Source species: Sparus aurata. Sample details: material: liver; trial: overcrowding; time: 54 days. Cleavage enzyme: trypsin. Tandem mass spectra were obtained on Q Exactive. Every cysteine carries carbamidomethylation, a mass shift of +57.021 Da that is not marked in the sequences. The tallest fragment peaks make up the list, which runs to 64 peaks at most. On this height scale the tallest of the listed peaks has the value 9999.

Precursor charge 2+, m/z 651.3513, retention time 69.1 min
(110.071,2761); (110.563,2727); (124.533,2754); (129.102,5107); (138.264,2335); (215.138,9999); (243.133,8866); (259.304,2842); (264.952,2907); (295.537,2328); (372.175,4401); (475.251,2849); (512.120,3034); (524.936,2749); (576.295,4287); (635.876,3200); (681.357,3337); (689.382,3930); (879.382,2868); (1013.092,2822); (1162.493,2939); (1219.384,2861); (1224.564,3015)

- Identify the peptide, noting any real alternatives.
  IEELQLTVNDK [99%]

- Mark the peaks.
  y4 475.25, y5 576.30, y6 689.38, b2 243.13, b3 372.18, y1-H2O 129.10, a2 215.14

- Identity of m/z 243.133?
  The peak at m/z 243.133 is assigned to b2, which represents the first 2 residues (IE), charge 1+.

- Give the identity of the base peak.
  m/z 215.138 is labelled a2, which refers to the first 2 residues (IE), charge 1+, minus CO.